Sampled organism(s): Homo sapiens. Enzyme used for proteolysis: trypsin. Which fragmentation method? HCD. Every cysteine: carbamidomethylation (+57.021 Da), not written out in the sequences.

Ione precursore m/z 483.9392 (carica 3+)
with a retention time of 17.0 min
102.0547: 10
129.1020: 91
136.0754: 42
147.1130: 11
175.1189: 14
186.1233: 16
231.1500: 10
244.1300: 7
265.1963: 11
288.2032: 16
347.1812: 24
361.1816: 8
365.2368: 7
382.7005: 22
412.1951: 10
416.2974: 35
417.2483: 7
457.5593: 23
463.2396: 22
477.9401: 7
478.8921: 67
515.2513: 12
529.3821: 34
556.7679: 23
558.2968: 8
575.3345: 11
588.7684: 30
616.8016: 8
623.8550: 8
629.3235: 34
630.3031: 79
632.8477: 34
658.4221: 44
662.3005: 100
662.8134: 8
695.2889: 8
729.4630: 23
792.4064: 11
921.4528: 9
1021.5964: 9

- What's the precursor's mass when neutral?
  Evaluating 3 × (m/z − 1.00728) gives 1448.796 Da.

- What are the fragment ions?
  imm(E): 102.05
y1-18: 129.10
imm(Y): 136.08
y1: 147.11
b2: 186.12
y4^2: 265.20
b6^2: 361.18
y6^2: 365.24
y3: 416.30
parent-18^3: 477.94
y4: 529.38
b5: 558.30
y9^2: 575.33
y10^2: 632.85
y5: 658.42
y6: 729.46

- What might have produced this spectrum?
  {"GKDKEYAEIIRK": "confident, 99%"}

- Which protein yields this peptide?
  Ubiquitin-conjugating enzyme E2 R2 (UBE2R2, Q712K3), residues 156 to 167.

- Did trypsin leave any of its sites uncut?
  After K2, K4 and R11; 3 in total.

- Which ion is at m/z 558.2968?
  m/z 558.2968 is due to b5, that is, the first 5 residues (GKDKE), charge 1+.